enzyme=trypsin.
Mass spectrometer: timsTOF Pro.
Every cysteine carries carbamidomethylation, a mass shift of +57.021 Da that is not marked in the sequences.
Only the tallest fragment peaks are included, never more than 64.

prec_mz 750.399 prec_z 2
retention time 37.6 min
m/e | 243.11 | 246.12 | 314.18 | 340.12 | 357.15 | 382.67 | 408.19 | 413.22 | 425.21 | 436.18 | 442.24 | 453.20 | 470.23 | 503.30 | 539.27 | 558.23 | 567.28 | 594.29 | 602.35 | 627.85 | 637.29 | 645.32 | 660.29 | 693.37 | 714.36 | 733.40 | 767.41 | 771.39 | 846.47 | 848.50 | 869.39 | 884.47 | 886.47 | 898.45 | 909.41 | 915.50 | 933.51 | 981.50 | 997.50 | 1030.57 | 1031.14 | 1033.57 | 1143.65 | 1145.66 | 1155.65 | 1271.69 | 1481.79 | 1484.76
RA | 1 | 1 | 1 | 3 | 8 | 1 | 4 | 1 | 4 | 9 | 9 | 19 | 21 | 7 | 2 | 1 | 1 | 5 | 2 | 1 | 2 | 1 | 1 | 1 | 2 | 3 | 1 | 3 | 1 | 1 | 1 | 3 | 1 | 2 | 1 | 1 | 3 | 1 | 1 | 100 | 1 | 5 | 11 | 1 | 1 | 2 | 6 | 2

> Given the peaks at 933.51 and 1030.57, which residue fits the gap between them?
The residue mass of proline (P) is 97.05, which matches the gap of 97.06.

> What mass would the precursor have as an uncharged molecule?
1498.783 Da; that is (m/z − 1.00728) times 2.

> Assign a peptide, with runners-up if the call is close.
GGNQLPSLMVWGIK
Confidence: 99%

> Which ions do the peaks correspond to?
1030.57 y9+, 470.23 b5+, 453.20 b5-NH3+, 1143.65 y10+, 442.24 a5+, 357.15 b4+, 503.30 y4+, 933.51 y8+, 340.12 b4-NH3+, 733.40 y6+, 602.35 y5+, 898.45 b9+, 637.29 b7-NH3+, 714.36 internal PSLMVW, 1271.69 y11+, 243.11 internal NQ, 693.37 y12++, 567.28 b6+, 846.47 y7+, 627.85 y11-NH3++, 915.50 y8-H2O+, 997.50 b10+, 767.41 b8+

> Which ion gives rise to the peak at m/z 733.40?
The peak at m/z 733.40 is y6+: the last 6 residues (MVWGIK), charge 1+.

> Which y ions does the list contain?
y4, y5, y6, y7, y8, y9, y10, y11 and y12.

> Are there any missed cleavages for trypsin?
The peptide contains none.

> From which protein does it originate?
FAD/NAD(P)-binding domain-containing protein (PDIGIT_LOCUS12401, A0A9W4UP32), residues 370 to 383.